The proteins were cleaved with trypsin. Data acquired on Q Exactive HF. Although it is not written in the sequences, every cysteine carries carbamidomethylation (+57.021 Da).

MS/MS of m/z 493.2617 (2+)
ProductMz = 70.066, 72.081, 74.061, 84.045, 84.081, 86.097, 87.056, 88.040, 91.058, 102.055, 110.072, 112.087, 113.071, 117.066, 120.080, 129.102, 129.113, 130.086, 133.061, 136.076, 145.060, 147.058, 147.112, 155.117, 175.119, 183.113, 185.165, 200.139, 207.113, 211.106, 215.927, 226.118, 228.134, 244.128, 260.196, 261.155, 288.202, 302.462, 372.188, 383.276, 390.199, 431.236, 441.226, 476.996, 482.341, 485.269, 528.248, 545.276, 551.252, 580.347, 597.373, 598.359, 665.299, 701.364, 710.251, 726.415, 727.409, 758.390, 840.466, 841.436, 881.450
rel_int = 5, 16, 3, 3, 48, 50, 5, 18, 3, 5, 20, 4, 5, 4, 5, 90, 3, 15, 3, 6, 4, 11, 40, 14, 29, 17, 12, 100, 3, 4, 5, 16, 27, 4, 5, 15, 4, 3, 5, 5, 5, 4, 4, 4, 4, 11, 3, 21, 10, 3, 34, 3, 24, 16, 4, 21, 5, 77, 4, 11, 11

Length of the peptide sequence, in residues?
9 amino acid residues.

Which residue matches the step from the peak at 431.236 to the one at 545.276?
The peaks are 114.040 apart, matching asparagine (N) with residue mass 114.043.

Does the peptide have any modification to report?
None to report.

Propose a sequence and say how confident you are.
NLGGVNQQR - very strong, 98%

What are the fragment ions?
175.12 is y1, 431.24 is y3, 545.28 is y4, 701.36 is y6, 758.39 is y7, 228.13 is b2, 528.25 is y4-NH3, 211.11 is b2-NH3, 87.06 is a1, 200.14 is a2, 72.08 is immonium V, 84.05 is immonium Q-NH3, 86.10 is immonium L/I, 112.09 is immonium R-NH3, 129.11 is immonium R
Probably mixed in: RIIVDENK, 2+, precursor 493.78. Ions: 147.11 is y1, 261.16 is y2, 383.28 is b3, 390.20 is y3, 482.34 is b4, 597.37 is b5, 726.42 is b6